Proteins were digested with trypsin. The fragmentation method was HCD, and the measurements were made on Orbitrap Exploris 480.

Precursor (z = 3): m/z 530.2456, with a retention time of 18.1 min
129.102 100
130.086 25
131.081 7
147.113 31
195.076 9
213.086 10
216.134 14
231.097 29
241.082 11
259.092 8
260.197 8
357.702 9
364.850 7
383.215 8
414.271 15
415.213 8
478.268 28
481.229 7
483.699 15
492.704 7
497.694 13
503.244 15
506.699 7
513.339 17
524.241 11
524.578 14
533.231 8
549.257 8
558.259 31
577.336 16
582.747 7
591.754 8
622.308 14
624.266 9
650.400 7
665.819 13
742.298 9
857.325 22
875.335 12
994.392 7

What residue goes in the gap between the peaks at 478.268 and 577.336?
The distance between the peaks is 99.068, which fits the residue mass of valine (V), 99.068.

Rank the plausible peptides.
EESKGNDDHVAM[Oxidation]IK, probability 0.99

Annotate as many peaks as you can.
147.113 [y1+], 260.197 [y2+], 478.268 [y4+], 577.336 [y5+], 357.702 [y6++], 415.213 [y7++], 558.259 [y10++], 622.308 [y11++], 665.819 [y12++], 259.092 [b2+], 875.335 [b8+], 506.699 [b9++], 591.754 [b11++], 129.102 [y1-H2O+], 130.086 [y1-NH3+], 414.271 [y4-CH4SO+], 513.339 [y5-CH4SO+], 650.400 [y6-CH4SO+], 383.215 [y7-CH4SO++], 549.257 [y10-H2O++], 241.082 [b2-H2O+], 742.298 [b7-H2O+], 857.325 [b8-H2O+], 994.392 [b9-H2O+], 497.694 [b9-H2O++], 582.747 [b11-H2O++], 231.097 [a2+], 524.241 [p-H2O+++], 216.134 [int(SK)], 524.578 [p-H2O+++ 13C]

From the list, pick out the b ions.
b2, b8, b9 and b11.

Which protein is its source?
14-3-3 domain-containing protein (AXG93_1130s1190, A0A176VJA6), residues 76 to 89.

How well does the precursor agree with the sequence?
The theoretical value, m/z 530.2472, yields a relative error of -3.1 ppm.